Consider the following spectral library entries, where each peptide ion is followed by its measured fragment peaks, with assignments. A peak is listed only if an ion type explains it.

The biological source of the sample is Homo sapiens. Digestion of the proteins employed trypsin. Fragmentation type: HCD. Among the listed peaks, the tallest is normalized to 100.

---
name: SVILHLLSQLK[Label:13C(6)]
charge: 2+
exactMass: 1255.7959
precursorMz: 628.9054
productMz: [991.592, 957.618, 844.533, 776.495, 707.475, 663.421, 594.392, 550.340, 535.856, 522.336, 481.307, 479.314, 422.771, 413.275, 364.234, 300.192, 266.217, 251.150, 227.175, 213.159, 201.123, 199.180, 187.108, 185.164, 173.128, 159.113, 153.133, 136.106, 135.123]
h: [12, 50, 100, 13, 58, 22, 30, 19, 41, 12, 25, 30, 64, 11, 18, 76, 20, 20, 14, 13, 29, 21, 87, 13, 33, 81, 28, 12, 23]
ion: ["b9", "y8", "y7", "b7", "y6", "b6", "y5", "b5", "y9++", "a5", "y4", "y8++", "y7++", "b4", "int(ILH)", "b3", "y2", "int(LH)", "int(IL)", "int(VI)", "int(LS)", "int(IL-CO)", "b2", "int(VI-CO)", "int(LS-CO)", "a2", "y1", "y1-NH3", "y1-H2O"]
Match confidence: confident